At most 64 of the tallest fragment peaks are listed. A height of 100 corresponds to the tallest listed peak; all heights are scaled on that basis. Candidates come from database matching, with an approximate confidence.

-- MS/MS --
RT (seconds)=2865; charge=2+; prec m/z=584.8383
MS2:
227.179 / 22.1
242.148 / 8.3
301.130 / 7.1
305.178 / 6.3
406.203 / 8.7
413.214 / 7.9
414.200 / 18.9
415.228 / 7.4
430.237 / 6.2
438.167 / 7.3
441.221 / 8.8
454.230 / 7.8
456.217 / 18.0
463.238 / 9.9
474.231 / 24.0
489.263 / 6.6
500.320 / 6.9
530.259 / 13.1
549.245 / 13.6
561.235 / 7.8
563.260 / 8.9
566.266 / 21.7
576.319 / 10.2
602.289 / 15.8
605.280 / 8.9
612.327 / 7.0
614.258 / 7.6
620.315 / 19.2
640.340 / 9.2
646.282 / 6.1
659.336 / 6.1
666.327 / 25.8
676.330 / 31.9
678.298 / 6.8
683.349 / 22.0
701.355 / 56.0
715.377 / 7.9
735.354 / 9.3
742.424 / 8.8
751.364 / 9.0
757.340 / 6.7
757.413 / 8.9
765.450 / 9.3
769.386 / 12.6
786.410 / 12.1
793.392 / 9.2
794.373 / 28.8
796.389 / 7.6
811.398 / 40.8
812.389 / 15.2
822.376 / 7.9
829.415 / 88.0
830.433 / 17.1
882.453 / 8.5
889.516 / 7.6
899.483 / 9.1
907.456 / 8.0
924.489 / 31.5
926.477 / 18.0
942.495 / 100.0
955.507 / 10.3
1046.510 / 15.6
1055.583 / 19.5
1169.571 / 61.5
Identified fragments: y(7) at 942.495, y(6) at 829.415, y(6)-H2O at 811.398, y(7)-H2O at 924.489, b(2) at 227.179, y(8) at 1055.583, y(3) at 456.217, y(6)-NH3 at 812.389, parent-NH3²⁺ at 576.319, y(7)-NH3²⁺ at 463.238, y(6)-H2O²⁺ at 406.203, b(8)-NH3²⁺ at 489.263
Best candidate: LIIPIYEKR, carrying an aluminium ion in place of three protons (+23.958 Da) at an undetermined site
Estimated confidence: highly likely
Runners-up: none close
Neutral mass: 1167.662 Da

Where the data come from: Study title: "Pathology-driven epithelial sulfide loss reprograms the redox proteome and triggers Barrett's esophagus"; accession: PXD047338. Origin (species): Homo sapiens. Experimental condition: material: esophageal biopsy. Proteins were proteolysed with trypsin. The data come from timsTOF Pro 2.